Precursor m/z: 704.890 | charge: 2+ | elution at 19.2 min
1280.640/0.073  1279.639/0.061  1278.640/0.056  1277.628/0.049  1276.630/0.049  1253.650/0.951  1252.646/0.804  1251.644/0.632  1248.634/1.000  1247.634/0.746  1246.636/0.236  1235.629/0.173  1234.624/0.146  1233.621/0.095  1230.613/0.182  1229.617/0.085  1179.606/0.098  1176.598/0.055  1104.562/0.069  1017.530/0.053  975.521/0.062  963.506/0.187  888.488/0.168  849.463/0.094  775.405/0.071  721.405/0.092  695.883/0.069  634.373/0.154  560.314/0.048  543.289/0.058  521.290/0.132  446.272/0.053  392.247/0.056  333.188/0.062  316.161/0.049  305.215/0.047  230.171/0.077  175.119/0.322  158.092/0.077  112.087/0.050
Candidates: {"(tmtpro)-SELSQNISAR": "99%"}
Modifications: a TMTpro tag on the N-terminus | Matched intensity: 24% | Bonds covered: 8 of 9 | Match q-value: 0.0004 | Source protein: WD repeat-containing protein 11 (WDR11, Q9BZH6) | Protein positions: 667-676 | Species: Homo sapiens | Measured neutral mass: 1407.765 Da | Order not fixed by the main ion series: S8-A9
Labelled peaks:
Imm-R-NH3 112.087
y1-NH3 158.092
y1 175.119
tag ion 305.215
y3-NH3 316.161
y3 333.188
b1 392.247
y4 446.272
b2 521.290
y5-NH3 543.289
y5 560.314
b3 634.373
prec-H2O++ 695.883
b4 721.405
y7 775.405
b5 849.463
y8 888.488
b6 963.506
y9 1017.530

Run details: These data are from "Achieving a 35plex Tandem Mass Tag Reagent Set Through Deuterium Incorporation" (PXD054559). In terms of species, the sample is from Homo sapiens. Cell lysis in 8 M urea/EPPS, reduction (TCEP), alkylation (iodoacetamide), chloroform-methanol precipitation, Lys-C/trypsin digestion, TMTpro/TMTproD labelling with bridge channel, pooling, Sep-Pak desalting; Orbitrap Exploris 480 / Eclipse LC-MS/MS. Sample conditions: material: cells. Enzymatic digestion was performed using trypsin. These are HCD spectra.